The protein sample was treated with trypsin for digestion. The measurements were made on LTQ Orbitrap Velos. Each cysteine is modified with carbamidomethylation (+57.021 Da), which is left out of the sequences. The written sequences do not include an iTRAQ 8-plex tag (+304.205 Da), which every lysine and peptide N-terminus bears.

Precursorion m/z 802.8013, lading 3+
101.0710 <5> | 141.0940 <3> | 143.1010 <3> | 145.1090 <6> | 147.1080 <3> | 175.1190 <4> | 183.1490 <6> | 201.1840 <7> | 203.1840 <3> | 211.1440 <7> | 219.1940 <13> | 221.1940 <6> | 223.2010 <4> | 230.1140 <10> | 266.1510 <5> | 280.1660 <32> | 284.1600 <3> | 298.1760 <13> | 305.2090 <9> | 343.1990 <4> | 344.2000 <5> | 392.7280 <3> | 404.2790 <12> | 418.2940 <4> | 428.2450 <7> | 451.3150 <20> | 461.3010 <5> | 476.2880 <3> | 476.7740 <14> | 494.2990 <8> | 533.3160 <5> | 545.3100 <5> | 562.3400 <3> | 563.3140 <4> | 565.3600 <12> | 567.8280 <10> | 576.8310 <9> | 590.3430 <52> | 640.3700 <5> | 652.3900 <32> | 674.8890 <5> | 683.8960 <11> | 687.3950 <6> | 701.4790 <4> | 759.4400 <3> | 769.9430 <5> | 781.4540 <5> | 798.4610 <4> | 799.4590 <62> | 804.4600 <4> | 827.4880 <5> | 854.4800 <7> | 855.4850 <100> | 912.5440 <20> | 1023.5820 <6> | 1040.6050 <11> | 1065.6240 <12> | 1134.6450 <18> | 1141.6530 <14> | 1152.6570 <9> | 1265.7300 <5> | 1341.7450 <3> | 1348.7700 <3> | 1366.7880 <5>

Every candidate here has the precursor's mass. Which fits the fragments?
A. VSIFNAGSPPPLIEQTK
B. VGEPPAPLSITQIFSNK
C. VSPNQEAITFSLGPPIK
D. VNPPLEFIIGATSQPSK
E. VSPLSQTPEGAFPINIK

Select B (VGEPPAPLSITQIFSNK). Matched b and y fragment ions: 2 for A, 16 for B, 2 for C, 2 for D and 2 for E.

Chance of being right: 99%
Peak assignments: b(6) (855.4850), y(4) (799.4590), b(3) (590.3430), y(3) (652.3900), int(PLS-H2O) (280.1660), y(5) (912.5440), y(1) (451.3150), b(9)-H2O (1134.6450), y(7) (1141.6530), int(PLS) (298.1760), b(1) (404.2790), y(2) (565.3600), b(8) (1065.6240), y(6) (1040.6050), int(TQ) (230.1140), b(9) (1152.6570), tag ion (305.2090), int(PL) (211.1440), b(4) (687.3950), y(6)-NH3 (1023.5820), int(PL-CO) (183.1490), b(11) (1366.7880), b(10) (1265.7300), Imm-Q (101.0710), y(4)-H2O (781.4540), a(6) (827.4880), b(2) (461.3010), int(PPA) (266.1510), int(PPAPLS) (563.3140), int(ITQ) (343.1990), int(PPAPL) (476.2880), b(11)-H2O (1348.7700)